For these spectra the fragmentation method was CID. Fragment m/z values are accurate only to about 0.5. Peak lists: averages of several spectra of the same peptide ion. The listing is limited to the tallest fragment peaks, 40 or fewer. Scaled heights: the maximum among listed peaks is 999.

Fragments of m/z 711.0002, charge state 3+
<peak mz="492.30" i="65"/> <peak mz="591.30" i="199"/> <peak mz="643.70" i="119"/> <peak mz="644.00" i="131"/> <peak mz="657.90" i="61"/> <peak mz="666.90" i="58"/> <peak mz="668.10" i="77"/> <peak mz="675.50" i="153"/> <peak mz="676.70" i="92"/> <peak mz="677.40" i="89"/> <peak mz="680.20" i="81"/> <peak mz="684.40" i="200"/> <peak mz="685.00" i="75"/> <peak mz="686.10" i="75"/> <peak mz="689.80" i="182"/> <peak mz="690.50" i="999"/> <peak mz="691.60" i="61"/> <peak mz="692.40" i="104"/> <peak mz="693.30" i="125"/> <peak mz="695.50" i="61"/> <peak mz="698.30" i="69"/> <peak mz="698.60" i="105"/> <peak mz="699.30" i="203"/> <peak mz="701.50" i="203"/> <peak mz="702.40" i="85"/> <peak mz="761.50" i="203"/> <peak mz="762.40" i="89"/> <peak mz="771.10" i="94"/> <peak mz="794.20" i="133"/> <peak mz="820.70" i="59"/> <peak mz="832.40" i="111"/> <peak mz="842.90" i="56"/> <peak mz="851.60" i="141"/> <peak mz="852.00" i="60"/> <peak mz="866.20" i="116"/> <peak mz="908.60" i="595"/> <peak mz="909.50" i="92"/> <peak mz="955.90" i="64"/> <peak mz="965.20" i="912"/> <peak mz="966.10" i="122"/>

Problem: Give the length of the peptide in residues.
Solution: Residues: 19.

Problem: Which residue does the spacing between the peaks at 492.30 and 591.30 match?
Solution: The residue mass of valine (V) is 99.07, which matches the gap of 99.00.

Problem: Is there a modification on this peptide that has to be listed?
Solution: Yes, specifically oxidation on M7.

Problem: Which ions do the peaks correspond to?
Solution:
ion	m/z
y4	492.30
y5 +V	591.30
y6 +V	690.50
y7 +A	761.50
y8 +A	832.40
y14++	794.20
y15++ +D	851.60
y16++ +N	908.60
y17++ +I	965.20
y17+++	644.00
b14++	771.10
b15++ +V	820.70
y6 iso1	691.60
y7 iso1	762.40

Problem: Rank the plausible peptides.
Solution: TTINDEM(ox)LHDLAAVVDDDK - confident, 99%

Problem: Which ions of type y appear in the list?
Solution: y4, y5, y6, y7, y8, y14, y15, y16 and y17.

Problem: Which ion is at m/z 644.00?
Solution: m/z 644.00 represents y17+++, namely the last 17 residues (INDEMLHDLAAVVDDDK), charge 3+.